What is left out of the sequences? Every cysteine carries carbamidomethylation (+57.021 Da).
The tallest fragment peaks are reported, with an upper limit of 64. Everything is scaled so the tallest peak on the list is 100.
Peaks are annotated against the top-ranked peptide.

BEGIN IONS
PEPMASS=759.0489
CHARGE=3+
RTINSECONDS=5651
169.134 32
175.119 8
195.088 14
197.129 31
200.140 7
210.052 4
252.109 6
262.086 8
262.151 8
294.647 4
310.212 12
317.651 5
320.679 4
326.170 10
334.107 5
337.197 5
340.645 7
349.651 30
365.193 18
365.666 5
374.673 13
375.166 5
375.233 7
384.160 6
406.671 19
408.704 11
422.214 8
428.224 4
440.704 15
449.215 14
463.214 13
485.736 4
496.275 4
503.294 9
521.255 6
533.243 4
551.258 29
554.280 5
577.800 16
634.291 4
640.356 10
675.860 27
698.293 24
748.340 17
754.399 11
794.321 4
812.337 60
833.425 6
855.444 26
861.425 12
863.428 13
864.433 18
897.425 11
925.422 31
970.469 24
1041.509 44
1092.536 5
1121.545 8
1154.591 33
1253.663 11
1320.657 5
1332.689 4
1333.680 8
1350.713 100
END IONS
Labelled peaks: y1 at 175.119; y2 at 262.151; y3 at 375.233; y4 at 503.294; y5 at 640.356; y5^2 at 320.679; y6 at 754.399; y7 at 855.444; y7^2 at 428.224; y8 at 970.469; y8^2 at 485.736; y9 at 1041.509; y9^2 at 521.255; y10 at 1154.591; y10^2 at 577.800; y11 at 1253.663; y12 at 1350.713; y12^2 at 675.860; b2 at 195.088; b3 at 252.109; b4 at 365.193; b5 at 422.214; b6 at 551.258; b7 at 698.293; b7^2 at 349.651; b8 at 812.337; b8^2 at 406.671; b9 at 925.422; b9^2 at 463.214; b11 at 1121.545; y12-17 at 1333.680; b6-18 at 533.243; b7-64 at 634.291; b7-18^2 at 340.645; b8-64 at 748.340; b8-18 at 794.321; b9-64 at 861.425; a4 at 337.197; a9 at 897.425; PV-28 internal at 169.134; PV internal at 197.129; M[+15.9949]N internal at 262.086; IPV internal at 310.212; GEM[+15.9949] internal at 334.107; PVLAD internal at 496.275
Peptide: HGGLGEM[+15.9949]NIPVLADTNHQISR (prob. 0.99)
Modified residues: oxidation on M7
Elemental formula: C95H155N31O32S
Mass error: +3.2 ppm
Matched intensity: 83%
Cleavages seen: 19 of 20
From protein: Peroxiredoxin prdx-2 (prdx-2, A0A0K3AUJ9)
Location: 97-117
Protein's organism: Caenorhabditis elegans
Measured neutral mass: 2274.125 Da
Order taken from the database: H1-G2

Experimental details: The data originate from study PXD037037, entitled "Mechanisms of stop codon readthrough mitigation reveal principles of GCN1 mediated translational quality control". Species in the dataset: Caenorhabditis elegans and Homo sapiens. The enzyme used for digestion was trypsin. Instrument and fragmentation method: Q Exactive HF, HCD.